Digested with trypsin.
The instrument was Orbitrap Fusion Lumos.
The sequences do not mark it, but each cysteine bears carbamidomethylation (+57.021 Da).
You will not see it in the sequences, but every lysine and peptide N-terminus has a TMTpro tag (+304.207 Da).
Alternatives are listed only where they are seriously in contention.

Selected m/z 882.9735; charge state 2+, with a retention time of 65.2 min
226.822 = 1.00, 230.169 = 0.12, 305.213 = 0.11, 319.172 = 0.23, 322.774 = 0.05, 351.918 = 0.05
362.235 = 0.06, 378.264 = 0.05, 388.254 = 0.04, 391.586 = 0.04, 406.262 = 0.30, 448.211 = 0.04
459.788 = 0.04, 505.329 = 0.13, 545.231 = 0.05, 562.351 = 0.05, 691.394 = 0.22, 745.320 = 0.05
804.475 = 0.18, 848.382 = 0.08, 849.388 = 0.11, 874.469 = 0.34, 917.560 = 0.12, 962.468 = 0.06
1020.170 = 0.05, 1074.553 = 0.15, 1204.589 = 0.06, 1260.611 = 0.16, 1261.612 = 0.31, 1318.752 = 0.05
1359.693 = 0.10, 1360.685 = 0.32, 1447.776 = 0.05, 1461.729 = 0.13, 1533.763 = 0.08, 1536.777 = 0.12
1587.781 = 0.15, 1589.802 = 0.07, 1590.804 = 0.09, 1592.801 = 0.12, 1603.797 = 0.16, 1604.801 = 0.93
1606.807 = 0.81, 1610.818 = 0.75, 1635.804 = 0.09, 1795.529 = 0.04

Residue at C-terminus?
The residue is arginine (R).

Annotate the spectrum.
whole tag = 305.213; y3 = 319.172; a1 = 378.264; b1 = 406.262; y4 = 448.211; b2 = 505.329; y5-NH3 = 545.231; b3 = 562.351; b4 = 691.394; b5 = 804.475; y8 = 848.382; b6 = 917.560; y10 = 1074.553; y12 = 1260.611; y13 = 1359.693

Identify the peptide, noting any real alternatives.
TVGELLSQANEGSR
Assignment confidence: very strong, 99%